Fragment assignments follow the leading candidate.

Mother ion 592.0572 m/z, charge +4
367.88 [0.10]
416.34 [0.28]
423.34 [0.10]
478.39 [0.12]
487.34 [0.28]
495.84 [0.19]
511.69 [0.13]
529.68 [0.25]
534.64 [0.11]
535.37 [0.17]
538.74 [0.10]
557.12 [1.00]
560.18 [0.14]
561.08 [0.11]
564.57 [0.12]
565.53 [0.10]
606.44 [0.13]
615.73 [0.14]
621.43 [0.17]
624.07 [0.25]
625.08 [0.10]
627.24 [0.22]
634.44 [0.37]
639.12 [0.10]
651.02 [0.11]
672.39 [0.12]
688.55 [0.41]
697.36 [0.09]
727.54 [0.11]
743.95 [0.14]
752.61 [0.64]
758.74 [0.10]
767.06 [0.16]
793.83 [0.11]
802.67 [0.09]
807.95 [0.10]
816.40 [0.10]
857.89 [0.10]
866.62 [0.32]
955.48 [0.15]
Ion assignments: 416.34 (y3); 487.34 (y4); 634.44 (y5); 624.07 (y10++); 688.55 (y11++); 752.61 (y12++); 478.39 (b4); 606.44 (b5); 367.88 (b6++); 495.84 (b8++); 767.06 (b12++); 802.67 (b13++); 866.62 (b14++); 816.40 (y13++ or y7-NH3)
Possible identities:
1. QHVLQQQQEERQAQFALQR (0.99)
Cleavages seen: 11 of 18 | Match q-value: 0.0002 | Source protein: Protein bassoon (Bsn, O88737) | Location: 2432-2450 | Organism: Mus musculus

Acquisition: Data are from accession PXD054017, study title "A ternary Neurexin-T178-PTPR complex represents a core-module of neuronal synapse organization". The study's record names Mus musculus and Rattus norvegicus. Recorded for this sample: material: brain membrane fraction; treatment: affinity purification with anti-RTN4R; method: Orbitrap Elite, CID top10. The protein sample was treated with trypsin for digestion. Low-resolution MS/MS; allow 0.5 m/z on fragment masses.